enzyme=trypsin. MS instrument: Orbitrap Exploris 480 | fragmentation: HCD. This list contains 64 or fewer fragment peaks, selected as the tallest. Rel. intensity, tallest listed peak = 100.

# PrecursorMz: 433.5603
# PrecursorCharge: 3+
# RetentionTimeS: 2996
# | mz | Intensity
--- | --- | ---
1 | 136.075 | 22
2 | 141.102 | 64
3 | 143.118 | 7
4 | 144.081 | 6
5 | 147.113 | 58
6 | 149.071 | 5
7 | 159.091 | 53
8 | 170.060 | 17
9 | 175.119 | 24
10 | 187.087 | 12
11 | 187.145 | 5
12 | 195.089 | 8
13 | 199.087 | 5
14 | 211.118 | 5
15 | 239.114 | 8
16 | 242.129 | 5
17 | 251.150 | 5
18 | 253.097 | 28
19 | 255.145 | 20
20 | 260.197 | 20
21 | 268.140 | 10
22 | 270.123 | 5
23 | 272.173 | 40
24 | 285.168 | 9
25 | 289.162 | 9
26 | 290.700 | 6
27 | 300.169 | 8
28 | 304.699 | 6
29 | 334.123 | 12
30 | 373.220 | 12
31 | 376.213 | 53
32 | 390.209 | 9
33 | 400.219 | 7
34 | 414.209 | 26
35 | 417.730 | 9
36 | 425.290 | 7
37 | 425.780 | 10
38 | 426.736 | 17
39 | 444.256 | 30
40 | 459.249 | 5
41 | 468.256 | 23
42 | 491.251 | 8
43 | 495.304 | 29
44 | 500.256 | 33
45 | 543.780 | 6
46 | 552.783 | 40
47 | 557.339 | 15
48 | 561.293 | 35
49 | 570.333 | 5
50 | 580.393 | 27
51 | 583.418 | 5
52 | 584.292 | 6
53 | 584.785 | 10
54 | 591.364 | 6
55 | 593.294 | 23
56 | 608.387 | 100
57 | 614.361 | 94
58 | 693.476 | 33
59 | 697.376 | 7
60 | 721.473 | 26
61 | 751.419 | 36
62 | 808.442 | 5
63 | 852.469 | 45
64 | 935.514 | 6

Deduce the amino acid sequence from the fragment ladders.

Precursor m/z = 433.5603, charge = 3+, neutral mass = 1297.659 Da.

The y series is read from the C-terminus and starts from water plus a proton (19.018):
y1 175.119: +156.101 = R
y2 272.173: +97.054 = P
y3 373.220: +101.047 = T
y4 444.256: +71.036 = A
y5 557.339: +113.083 = L/I
y6 614.361: +57.022 = G
y7 751.419: +137.058 = H
y8 852.469: +101.050 = T
From the last y ion to the intact peptide (MH+): 446.20 = an unassigned stretch

Together the steps give <446.20>THGLATPR, with each open stretch written as its mass. L is written for L/I.

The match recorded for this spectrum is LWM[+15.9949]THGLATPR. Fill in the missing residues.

LWM[+15.9949] weighs 446.199, for the gap of 446.20.
Calculated mass 1297.660 Da; observed 1297.659 Da.

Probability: 0.99
Interpreted peaks: 175.12: y1; 272.17: y2; 373.22: y3; 444.26: y4; 557.34: y5; 614.36: y6; 751.42: y7; 376.21: y7 2+; 852.47: y8; 426.74: y8 2+; 500.26: y9 2+; 593.29: y10 2+; 300.17: b2; 255.15: y2-NH3; 417.73: y8-H2O 2+; 468.26: y9-CH4SO 2+; 491.25: y9-H2O 2+; 561.29: y10-CH4SO 2+; 584.29: y10-H2O 2+; 584.79: y10-NH3 2+; 195.09: int. HG; 211.12: int. TH-CO; 239.11: int. TH; 334.12: int. WM[+15.9949]; 159.09: imm. W